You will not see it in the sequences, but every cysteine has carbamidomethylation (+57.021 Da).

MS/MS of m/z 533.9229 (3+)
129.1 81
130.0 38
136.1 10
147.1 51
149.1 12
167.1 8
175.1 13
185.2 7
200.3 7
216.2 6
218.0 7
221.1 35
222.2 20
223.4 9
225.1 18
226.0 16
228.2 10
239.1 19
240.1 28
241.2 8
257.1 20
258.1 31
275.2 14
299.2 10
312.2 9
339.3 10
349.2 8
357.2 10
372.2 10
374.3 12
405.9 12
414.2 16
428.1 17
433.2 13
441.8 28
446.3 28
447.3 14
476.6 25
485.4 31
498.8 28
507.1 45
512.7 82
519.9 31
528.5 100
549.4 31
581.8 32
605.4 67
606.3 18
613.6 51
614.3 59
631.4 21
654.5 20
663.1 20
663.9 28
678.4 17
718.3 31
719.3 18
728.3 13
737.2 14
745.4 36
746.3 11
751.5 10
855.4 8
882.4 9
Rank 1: (+43.01)-RM(+15.99)EELHNQEVQK [65%]; alternatively something unlisted [35%]
Marked peaks:
y1-H2O	129.1
y1	147.1
b1	200.3
y2	275.2
y3-NH3	357.2
y3	374.3
y7^2+	441.8
b7^2+ or b11^3+	485.4
b8^2+	549.4
b4	605.4
b4 13C	606.3
b9^2+	613.6
y5	631.4
b10-H2O^2+	654.5
b5	718.3
b5 13C	719.3
y6	745.4
y6 13C	746.3
b6	855.4
y7	882.4

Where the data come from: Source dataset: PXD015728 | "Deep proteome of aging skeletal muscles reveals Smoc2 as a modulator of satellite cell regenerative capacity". The analysed material came from Homo sapiens. Protease: trypsin. Instrument: Orbitrap Fusion Lumos. Low-resolution MS/MS; allow 0.5 m/z on fragment masses.